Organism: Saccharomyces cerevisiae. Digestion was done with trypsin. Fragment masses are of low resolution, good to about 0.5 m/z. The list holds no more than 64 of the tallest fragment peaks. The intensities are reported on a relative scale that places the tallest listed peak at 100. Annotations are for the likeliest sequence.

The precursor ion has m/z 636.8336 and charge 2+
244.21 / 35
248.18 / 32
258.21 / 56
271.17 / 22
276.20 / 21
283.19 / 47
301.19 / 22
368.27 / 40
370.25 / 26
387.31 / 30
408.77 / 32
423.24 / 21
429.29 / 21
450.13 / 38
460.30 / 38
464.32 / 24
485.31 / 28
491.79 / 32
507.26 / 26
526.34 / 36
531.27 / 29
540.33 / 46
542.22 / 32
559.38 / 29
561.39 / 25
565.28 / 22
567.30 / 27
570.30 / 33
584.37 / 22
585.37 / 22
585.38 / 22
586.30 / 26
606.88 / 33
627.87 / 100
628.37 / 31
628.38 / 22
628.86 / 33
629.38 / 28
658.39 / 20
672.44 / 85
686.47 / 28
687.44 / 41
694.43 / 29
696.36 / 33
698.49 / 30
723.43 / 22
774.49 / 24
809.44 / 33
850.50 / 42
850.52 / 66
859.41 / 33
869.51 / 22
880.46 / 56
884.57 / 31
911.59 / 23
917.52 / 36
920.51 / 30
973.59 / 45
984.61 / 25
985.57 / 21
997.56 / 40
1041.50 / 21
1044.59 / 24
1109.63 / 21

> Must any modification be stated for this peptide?
The answer is no.

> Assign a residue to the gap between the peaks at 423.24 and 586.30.
Peak-to-peak difference 163.06; matches tyrosine (Y), residue mass 163.06.

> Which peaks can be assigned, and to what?
559.38 -> y(5); 687.44 -> y(6) +Q; 850.52 -> y(7) +Y; 997.56 -> y(8) +F; 423.24 -> b(3) +QFF; 586.30 -> b(4) +Y; 429.29 -> y(4)-NH3; 696.36 -> b(5)-H2O; 809.44 -> b(6)-H2O; 880.46 -> b(7)-H2O; 1109.63 -> b(9)-NH3; 248.18 -> a(2); 258.21 -> b(2)-H2O or y(2)-H2O; 276.20 -> y(2) or b(2); 627.87 -> prec-H2O 2+

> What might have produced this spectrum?
QFFYQLAVEK
Reliability: 0.99